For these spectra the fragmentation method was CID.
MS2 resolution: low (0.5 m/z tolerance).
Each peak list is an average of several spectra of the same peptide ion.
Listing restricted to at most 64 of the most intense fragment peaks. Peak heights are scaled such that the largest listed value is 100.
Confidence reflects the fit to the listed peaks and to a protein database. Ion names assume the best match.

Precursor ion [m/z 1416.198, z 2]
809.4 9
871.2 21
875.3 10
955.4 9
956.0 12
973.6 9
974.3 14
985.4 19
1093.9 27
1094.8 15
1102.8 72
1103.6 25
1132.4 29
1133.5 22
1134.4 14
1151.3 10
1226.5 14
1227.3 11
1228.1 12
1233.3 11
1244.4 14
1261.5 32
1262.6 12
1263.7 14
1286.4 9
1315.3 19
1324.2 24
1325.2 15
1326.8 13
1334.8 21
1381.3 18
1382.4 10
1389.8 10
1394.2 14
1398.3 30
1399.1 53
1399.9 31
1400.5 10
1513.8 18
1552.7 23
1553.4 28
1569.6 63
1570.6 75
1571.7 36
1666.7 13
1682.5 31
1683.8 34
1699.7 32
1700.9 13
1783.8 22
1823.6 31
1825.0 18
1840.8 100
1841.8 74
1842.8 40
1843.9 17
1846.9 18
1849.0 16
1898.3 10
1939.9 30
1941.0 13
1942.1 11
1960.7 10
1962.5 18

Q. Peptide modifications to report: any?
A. No modifications to list.

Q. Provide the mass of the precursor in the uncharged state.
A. With 1.00728 as the proton mass, (m/z − 1.00728) × 2 = 2830.381 Da.

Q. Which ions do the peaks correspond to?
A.
mz,ion
871.2,y7
985.4,y8 +N
1261.5,y10 +EF
1398.3,y11 +H
1569.6,y13 +GN
1682.5,y14 +L
1783.8,y15 +T
1840.8,y16 +G
1939.9,y17 +V
1102.8,y19^2+ +YT
1324.2,y23^2+
1570.6,b15
1699.7,b16 +E
1846.9,b17 +F
1960.7,b18 +N
875.3,b8-NH3
974.3,b9-NH3
1552.7,b15-H2O
1132.4,y9 or b11-NH3
1244.4,y10-NH3 or b12-H2O
1571.7,b15 isotope
1841.8,y16 isotope
1941.0,y17 isotope

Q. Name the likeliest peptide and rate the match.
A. {"ALNTLDYTVGTLGNHEFNYGLDYLK": "99%"}

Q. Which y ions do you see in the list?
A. y7, y8, y10, y11, y13, y14, y15, y16, y17, y19 and y23.